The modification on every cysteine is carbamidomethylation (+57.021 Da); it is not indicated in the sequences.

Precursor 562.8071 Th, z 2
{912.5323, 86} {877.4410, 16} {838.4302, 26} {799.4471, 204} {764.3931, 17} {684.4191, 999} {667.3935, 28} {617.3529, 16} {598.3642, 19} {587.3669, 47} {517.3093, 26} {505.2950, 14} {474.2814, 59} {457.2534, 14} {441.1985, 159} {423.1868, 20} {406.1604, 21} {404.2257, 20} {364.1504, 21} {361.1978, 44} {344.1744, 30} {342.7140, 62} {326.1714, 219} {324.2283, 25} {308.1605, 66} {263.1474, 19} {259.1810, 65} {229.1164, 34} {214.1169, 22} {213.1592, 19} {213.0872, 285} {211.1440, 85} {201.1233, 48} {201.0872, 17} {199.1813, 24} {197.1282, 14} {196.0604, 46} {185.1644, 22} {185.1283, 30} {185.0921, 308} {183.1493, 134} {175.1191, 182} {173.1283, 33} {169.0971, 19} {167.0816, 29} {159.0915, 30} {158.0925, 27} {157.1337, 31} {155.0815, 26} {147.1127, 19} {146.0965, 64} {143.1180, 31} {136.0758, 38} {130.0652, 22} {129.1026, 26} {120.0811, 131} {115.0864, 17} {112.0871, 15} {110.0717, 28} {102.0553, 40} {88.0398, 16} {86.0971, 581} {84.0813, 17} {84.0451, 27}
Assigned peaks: 175.1191 is y1 +R; 361.1978 is y2 +W; 474.2814 is y3 +L; 587.3669 is y4 +L; 684.4191 is y5 +P; 342.7140 is y5^2; 799.4471 is y6 +D; 912.5323 is y7 +L; 505.2950 is y8^2 +P; 213.0872 is b2 +DP; 326.1714 is b3 +L; 441.1985 is b4 +D; 158.0925 is y1-NH3; 344.1744 is y2-NH3; 457.2534 is y3-NH3; 667.3935 is y5-NH3; 308.1605 is b3-H2O; 423.1868 is b4-H2O; 88.0398 is a1; 185.0921 is a2; 183.1493 is internal-PL-CO; 201.1233 is internal-LD-CO; 211.1440 is internal-PL; 229.1164 is internal-LD; 324.2283 is internal-PLL; 86.0971 is immonium L/I; 112.0871 is immonium R-NH3; 159.0915 is immonium W
Putative peptide: DPLDPLLWR
Est. probability: 0.99
Mods: none
Formula: C53H81N13O14
Bond coverage: 8 of 8
From protein: L-cysteine:1D-myo-inositol 2-amino-2-deoxy-alpha-D-glucopyranoside ligase (mshC, Q0RLV2)
Protein positions: 167-175
Taxon: Frankia alni
Precursor neutral mass: 1123.600 Da

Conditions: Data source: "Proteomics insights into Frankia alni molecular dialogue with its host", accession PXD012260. The sample material stems from Frankia alni ACN14a. Cleaved with trypsin. The experiment used Q Exactive as its mass spectrometer.